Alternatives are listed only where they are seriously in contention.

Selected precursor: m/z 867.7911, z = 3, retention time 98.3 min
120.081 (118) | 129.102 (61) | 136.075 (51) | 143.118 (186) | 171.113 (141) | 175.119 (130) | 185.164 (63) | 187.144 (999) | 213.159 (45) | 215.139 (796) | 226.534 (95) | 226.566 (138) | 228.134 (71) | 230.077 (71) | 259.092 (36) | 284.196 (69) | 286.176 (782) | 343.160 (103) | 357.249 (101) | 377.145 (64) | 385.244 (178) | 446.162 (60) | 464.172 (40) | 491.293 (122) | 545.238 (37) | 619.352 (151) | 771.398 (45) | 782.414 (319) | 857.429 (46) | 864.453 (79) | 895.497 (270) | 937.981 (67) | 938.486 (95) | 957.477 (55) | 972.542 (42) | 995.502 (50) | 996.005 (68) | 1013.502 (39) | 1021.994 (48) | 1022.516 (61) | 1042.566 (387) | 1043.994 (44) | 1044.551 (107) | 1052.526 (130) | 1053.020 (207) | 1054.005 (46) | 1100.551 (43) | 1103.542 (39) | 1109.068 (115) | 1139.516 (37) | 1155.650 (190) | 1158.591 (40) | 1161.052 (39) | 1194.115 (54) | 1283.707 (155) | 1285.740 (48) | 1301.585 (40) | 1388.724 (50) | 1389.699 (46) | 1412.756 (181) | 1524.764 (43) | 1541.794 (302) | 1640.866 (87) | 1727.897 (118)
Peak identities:
Imm-F: 120.081
Imm-Y: 136.075
internal AV-28: 143.118
internal AV: 171.113
y1: 175.119
internal VI-28: 185.164
a2: 187.144
internal VI: 213.159
b2: 215.139
internal IN: 228.134
internal ND: 230.077
internal EE: 259.092
internal LAV: 284.196
b3: 286.176
internal IND: 343.160
a4: 357.249
internal NDF: 377.145
b4: 385.244
y4: 491.293
y5: 619.352
y12^2: 771.398
y6: 782.414
y14^2: 864.453
y7: 895.497
y15^2: 937.981
y15^2 isotope: 938.486
y16^2: 995.502
y16^2 isotope: 996.005
y8: 1042.566
y17^2: 1052.526
y17^2 isotope: 1053.020
y18-17^2: 1100.551
y18^2: 1109.068
y9: 1155.650
y19^2: 1158.591
y20^2: 1194.115
y10: 1283.707
y11: 1412.756
y12-17: 1524.764
y12: 1541.794
y13: 1640.866
y14: 1727.897
Peptide: TLAVINDFSVEEQLFLYQSTKR, probability 99%
Modified residues: none
Precursor error: +1.1 ppm
Share of listed intensity explained: 86%
Source protein: Aspartate carbamoyltransferase (Ferpe_0278, H9UA76)
Position in protein: 8-29
Taxon: Fervidobacterium pennivorans
Observed mass: 2600.351 Da
Order not fixed by the main ion series: T1-L2, S19-K21

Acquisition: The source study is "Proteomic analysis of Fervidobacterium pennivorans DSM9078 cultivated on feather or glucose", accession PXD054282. The sample was obtained from Fervidobacterium pennivorans DSM 9078. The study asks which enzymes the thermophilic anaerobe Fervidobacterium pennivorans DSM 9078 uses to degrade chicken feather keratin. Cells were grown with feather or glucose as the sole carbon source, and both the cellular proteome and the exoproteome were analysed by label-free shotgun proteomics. Experimental condition: strain: DSM 9078; genome: CP003260. For digestion, trypsin was used. Data acquired on Orbitrap Exploris 480.